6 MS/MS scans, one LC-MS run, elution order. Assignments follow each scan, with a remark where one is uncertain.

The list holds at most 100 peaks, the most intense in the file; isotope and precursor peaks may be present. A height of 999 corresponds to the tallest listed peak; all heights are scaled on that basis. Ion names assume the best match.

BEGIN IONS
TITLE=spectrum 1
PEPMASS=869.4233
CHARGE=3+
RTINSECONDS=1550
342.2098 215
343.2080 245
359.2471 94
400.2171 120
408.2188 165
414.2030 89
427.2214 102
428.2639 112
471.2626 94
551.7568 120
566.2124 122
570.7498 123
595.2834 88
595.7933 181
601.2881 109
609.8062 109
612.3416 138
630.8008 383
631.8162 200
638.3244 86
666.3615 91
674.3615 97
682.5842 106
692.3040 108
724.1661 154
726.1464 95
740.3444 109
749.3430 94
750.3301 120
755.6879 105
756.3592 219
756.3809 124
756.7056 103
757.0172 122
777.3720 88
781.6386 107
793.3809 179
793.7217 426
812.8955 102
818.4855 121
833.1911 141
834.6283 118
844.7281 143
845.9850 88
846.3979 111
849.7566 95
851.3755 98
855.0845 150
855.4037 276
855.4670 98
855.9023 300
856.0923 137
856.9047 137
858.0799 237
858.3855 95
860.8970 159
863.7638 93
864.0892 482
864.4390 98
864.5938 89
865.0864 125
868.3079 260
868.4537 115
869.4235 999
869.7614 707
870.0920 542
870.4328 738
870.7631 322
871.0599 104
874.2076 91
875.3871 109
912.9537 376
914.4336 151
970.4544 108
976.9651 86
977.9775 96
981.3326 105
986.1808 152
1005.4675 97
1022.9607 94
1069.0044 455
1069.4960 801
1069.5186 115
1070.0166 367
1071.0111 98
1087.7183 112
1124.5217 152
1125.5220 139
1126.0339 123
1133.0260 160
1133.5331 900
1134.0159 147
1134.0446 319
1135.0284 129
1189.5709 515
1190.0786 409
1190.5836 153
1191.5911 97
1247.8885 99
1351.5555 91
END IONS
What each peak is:
* 740.3444 = y6
* 1189.5709 = y11
* 595.2834 = y11++
* 630.8008 = y12++ +A
* 855.4037 = y16++
* 1069.0044 = y20++
* 1133.0260 = y21++ +Q
* 755.6879 = y21+++
* 342.2098 = b3 +GK[+43.0058]I
* 609.8062 = b11++
* 793.3809 = y7-H2O
* 846.3979 = y16-H2O++
* 1124.5217 = y21-NH3++
* 638.3244 = b6-NH3
* 601.2881 = b11-NH3++
* 863.7638 = p-NH3+++
* 869.4235 = p+++
* 855.9023 = y16++ 13C
* 869.7614 = p+++ 13C
* 870.0920 = p+++ 13C2
* 870.4328 = p+++ 13C3
* 1190.5836 = y11 13C
* 1191.5911 = y11 13C2
Ranked matches:
1. GK[+43.0058]IQGQELSAYQAPSPPAHSGFHR (35%)
Precursor neutral mass: 2605.248 Da

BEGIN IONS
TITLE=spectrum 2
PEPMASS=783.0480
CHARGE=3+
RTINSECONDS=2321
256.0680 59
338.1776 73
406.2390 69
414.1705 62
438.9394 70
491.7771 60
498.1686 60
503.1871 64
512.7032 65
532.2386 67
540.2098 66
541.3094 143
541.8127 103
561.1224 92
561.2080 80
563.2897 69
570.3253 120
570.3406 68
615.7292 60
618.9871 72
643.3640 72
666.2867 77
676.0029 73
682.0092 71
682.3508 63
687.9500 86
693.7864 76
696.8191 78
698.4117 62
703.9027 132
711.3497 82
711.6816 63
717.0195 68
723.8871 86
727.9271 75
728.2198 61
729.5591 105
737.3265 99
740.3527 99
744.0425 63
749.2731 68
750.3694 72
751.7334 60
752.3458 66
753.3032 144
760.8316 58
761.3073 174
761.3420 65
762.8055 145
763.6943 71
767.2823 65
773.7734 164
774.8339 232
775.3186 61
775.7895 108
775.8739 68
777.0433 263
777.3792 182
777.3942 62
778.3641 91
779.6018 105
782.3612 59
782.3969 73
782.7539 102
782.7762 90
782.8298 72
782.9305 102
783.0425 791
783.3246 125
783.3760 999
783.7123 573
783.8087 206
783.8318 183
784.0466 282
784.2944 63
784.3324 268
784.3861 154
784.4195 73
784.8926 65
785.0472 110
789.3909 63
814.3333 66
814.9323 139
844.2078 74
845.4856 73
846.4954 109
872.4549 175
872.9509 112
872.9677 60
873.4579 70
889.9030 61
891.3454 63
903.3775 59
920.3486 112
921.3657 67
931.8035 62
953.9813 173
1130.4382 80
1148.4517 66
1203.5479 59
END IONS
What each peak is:
* 570.3406 = y5
* 698.4117 = y6 +K
* 845.4856 = y7 +F
* 491.7771 = y8++ +H
* 541.3094 = y9++ +V
* 814.9323 = y14++
* 872.4549 = y15++ +D
* 953.9813 = y16++ +Y
* 682.0092 = y17+++ +H
* 903.3775 = b8
* 814.3333 = b7-H2O
* 777.0433 = p-H2O+++
* 783.0425 = p+++
* 541.8127 = y9++ 13C
* 777.3792 = p-H2O+++ 13C
* 783.3760 = p+++ 13C
* 783.7123 = p+++ 13C2
* 784.0466 = p+++ 13C3
* 872.9509 = y15++ 13C
* 873.4579 = y15++ 13C2
Ranked matches:
1. ESSHYDLAFTDVHFKPGQIR (90%)
Elemental formula: C106H155N29O32; Calculated monoisotopic mass: 2346.1393 Da; Precursor neutral mass: 2346.122 Da; Termini: one end was not made by the enzyme

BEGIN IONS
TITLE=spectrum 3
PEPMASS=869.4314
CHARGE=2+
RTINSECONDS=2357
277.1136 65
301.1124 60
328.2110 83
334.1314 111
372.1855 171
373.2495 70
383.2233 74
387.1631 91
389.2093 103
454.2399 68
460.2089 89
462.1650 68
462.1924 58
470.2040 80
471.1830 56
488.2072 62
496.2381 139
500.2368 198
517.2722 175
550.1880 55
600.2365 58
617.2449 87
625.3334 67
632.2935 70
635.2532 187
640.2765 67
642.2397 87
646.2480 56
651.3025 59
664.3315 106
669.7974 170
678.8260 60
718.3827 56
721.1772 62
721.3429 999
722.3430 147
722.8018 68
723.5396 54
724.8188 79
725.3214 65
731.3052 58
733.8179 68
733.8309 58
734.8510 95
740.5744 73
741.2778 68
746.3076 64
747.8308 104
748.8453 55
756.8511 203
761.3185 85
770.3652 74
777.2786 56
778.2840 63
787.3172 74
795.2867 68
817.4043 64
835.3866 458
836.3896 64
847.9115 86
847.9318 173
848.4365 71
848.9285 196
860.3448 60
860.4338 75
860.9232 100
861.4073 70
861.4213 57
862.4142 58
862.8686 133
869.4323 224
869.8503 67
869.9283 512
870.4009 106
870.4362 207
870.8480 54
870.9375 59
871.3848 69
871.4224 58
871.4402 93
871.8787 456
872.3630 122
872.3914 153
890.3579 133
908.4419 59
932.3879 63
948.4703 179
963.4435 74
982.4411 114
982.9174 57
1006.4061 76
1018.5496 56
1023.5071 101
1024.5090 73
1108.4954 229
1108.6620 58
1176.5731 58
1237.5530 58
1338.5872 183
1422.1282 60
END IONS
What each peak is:
* 389.2093 = y3 +QNK
* 517.2722 = y4 +Q
* 664.3315 = y5 +F
* 372.1855 = y3-NH3
* 500.2368 = y4-NH3
* 1176.5731 = y9-NH3
* 747.8308 = y12-NH3++
* 860.4338 = p-H2O++
* 860.9232 = p-NH3++
* 861.4213 = p-NH3++ 13C
Ranked matches:
1. ILTGC[+57.0215]K[+43.0058]NMLFQQNK (35%)
Precursor neutral mass: 1736.848 Da

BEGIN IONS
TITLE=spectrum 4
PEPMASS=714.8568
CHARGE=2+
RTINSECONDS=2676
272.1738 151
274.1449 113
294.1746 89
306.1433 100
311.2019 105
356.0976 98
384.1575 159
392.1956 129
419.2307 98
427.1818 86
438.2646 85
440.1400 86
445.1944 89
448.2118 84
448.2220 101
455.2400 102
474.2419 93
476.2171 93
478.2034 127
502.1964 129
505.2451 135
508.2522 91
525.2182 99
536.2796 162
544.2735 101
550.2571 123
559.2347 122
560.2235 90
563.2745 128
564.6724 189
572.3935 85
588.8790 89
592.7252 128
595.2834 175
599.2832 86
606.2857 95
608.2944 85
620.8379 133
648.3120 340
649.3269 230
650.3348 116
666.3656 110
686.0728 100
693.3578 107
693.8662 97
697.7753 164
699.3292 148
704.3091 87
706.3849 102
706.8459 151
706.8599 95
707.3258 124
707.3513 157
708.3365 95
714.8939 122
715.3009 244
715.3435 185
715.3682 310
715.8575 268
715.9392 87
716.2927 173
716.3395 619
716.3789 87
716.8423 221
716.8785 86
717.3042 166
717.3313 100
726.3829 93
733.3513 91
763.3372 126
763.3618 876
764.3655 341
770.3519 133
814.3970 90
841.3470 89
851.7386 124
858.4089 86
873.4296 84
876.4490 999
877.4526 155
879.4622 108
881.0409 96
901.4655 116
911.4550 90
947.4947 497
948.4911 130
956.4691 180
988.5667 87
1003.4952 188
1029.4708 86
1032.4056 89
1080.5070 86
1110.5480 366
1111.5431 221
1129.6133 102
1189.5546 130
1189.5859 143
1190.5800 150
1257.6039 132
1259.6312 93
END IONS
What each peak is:
* 272.1738 = y2 +PR
* 550.2571 = y4 +DY
* 649.3269 = y5 +V
* 763.3618 = y6 +N
* 876.4490 = y7 +L
* 947.4947 = y8 +A
* 474.2419 = y8++
* 1110.5480 = y9 +Y
* 1257.6039 = y10 +F
* 666.3656 = b5
* 879.4622 = b7 +NV
* 650.3348 = y5 13C
* 764.3655 = y6 13C
* 877.4526 = y7 13C
* 948.4911 = y8 13C
* 1111.5431 = y9 13C
Ranked matches:
1. K[+43.0058]FYALNVDYPR (90%)
Elemental formula: C67H97N17O18; Calculated monoisotopic mass: 1427.7197 Da; Precursor neutral mass: 1427.699 Da

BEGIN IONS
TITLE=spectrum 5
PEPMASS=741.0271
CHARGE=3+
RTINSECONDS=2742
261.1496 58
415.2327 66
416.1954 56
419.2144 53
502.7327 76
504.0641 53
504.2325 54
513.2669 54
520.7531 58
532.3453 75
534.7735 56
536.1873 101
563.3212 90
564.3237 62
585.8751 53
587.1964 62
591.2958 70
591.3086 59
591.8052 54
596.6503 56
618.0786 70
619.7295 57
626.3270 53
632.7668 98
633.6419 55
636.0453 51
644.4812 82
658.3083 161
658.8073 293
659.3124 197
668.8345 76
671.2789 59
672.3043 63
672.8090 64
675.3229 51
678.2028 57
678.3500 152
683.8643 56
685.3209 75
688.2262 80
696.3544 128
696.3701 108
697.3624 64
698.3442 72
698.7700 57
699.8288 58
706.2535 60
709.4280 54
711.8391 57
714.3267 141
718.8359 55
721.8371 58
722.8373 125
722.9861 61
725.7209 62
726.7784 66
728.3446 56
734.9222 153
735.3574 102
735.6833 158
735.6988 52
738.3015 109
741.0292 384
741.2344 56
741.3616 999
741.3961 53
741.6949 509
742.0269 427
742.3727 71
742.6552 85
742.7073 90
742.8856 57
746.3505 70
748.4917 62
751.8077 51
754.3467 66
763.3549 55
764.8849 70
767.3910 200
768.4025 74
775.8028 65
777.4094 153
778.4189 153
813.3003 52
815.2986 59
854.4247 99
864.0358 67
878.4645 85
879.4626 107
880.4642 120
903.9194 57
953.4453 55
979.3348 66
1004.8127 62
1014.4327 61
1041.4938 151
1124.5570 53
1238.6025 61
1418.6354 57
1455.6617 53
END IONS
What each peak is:
* 563.3212 = y4
* 678.3500 = y5 +D
* 777.4094 = y6 +V
* 878.4645 = y7 +T
* 1124.5570 = y9 +T[-18.0106]Y
* 591.2958 = y10++ +G
* 1238.6025 = y11 +G
* 763.3549 = y14++ +ASE
* 696.3701 = b6
* 767.3910 = b7 +A
* 854.4247 = b8 +S
* 520.7531 = b10++ +EG
* 672.3043 = b13++ +GT[-18.0106]Y
* 722.8373 = b14++ +T
* 675.3229 = y12-H2O++
* 718.8359 = y13-H2O++
* 754.3467 = y14-H2O++
* 419.2144 = b8-NH3++
* 714.3267 = b14-NH3++
* 735.3574 = p-NH3+++
* 741.0292 = p+++
* 564.3237 = y4 13C
* 672.8090 = b13++ 13C
* 741.3616 = p+++ 13C
* 741.6949 = p+++ 13C2
* 742.0269 = p+++ 13C3
* 778.4189 = y6 13C
Ranked matches:
1. ERPELAASEGGT[-18.0106]YTVDFLQR (85%)
Elemental formula: C97H149N27O33; Calculated monoisotopic mass: 2220.0811 Da; Precursor neutral mass: 2220.059 Da

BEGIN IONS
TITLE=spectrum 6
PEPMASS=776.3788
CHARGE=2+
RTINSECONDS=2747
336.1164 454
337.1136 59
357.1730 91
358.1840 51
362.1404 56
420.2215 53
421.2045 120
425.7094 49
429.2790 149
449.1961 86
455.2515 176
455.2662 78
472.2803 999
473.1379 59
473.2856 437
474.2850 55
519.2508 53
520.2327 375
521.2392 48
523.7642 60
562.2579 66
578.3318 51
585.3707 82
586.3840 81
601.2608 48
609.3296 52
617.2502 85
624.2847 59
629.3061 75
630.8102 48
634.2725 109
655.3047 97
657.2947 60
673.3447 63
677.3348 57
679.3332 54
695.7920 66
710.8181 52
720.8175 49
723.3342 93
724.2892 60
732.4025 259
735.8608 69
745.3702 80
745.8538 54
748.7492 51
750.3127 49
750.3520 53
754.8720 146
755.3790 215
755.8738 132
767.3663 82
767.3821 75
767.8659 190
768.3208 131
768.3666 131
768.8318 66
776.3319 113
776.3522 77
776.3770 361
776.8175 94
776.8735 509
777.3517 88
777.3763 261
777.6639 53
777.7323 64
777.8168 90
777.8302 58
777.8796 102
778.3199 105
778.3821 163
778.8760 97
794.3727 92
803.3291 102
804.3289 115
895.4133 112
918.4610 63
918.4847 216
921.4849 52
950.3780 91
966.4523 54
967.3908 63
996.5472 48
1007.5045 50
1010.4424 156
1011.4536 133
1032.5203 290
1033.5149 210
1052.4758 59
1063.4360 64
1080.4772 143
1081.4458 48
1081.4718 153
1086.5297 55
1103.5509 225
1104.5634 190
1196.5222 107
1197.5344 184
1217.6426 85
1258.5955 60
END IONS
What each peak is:
* 472.2803 = y4
* 585.3707 = y5 +I
* 732.4025 = y6 +M[+15.9949]
* 918.4847 = y7 +W
* 1032.5203 = y8 +N
* 1103.5509 = y9 +A
* 336.1164 = b3 +YGD
* 449.1961 = b4 +L
* 520.2327 = b5 +A
* 634.2725 = b6 +N
* 967.3908 = b8 +WM[+15.9949]
* 1080.4772 = b9 +I
* 455.2662 = y4-NH3
* 1086.5297 = y9-NH3
* 617.2502 = b6-NH3
* 803.3291 = b7-NH3
* 950.3780 = b8-NH3
* 1063.4360 = b9-NH3
* 421.2045 = a4
* 1052.4758 = a9
* 767.3821 = p-H2O++
* 767.8659 = p-NH3++
* 776.3770 = p++
* 357.1730 = internal-GDLA
* 473.2856 = y4 13C
* 474.2850 = y4 13C2
* 521.2392 = b5 13C
* 768.3666 = p-NH3++ 13C
* 776.8735 = p++ 13C
* 777.3763 = p++ 13C2
* 1033.5149 = y8 13C
* 1081.4718 = b9 13C
* 1104.5634 = y9 13C
Ranked matches:
1. YGDLANWM[+15.9949]IPGK[+43.0058]K (90%)
Elemental formula: C70H106N18O20S; Calculated monoisotopic mass: 1550.7551 Da; Precursor neutral mass: 1550.743 Da

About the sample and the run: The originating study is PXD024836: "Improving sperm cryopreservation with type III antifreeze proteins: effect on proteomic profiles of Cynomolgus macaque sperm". Recorded for this sample: organism: Macaca fascicularis; material: sperm. The digest was prepared with trypsin. What were the spectra measured on? timsTOF Pro.